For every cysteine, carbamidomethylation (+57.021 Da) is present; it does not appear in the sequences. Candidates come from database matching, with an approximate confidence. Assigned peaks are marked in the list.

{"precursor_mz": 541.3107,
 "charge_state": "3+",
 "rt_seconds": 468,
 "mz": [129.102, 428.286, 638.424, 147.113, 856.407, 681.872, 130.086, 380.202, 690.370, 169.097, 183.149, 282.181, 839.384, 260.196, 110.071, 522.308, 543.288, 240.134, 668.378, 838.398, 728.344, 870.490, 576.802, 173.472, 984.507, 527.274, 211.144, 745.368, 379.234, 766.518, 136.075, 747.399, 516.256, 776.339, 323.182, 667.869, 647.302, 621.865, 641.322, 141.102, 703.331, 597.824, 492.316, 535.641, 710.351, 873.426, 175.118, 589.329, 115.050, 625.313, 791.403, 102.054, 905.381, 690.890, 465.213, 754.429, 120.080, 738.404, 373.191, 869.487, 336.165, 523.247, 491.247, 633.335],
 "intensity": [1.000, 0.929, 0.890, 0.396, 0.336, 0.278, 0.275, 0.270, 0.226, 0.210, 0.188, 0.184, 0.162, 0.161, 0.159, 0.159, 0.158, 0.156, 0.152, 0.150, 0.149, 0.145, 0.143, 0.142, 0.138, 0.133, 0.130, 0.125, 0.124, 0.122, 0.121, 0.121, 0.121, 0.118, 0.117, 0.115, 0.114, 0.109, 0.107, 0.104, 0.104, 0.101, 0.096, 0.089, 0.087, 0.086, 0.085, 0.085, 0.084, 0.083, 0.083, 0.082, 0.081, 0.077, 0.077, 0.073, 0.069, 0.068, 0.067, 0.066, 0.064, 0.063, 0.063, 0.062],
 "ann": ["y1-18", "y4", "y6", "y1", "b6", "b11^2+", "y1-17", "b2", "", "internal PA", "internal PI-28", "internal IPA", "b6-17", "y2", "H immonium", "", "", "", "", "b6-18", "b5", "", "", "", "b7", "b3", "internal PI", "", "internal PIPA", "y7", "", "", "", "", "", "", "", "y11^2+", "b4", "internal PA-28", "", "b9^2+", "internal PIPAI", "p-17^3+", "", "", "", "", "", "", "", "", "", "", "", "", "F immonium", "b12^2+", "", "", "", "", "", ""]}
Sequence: K(gg)HFNSQKPIPAIK
Confidence in the match: 99%
Molecular formula: C74H120N22O19; Monoisotopic mass: 1620.9100 Da; Matched intensity: 66%; Source protein: Dihydropyrimidine dehydrogenase [NADP(+)] (Dpyd, Q8CHR6); Residues: 910-922; Species: Mus musculus; Residues whose order the peaks leave open: K1-H2, P8-I9, P10-A11

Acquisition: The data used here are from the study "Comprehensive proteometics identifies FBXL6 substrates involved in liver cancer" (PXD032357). The sample was prepared from Mus musculus. Recorded for this sample: material: liver tissue; health: tumour-adjacent tissue. The digestion used trypsin. The fragmentation method was HCD, and the measurements were made on Orbitrap Fusion.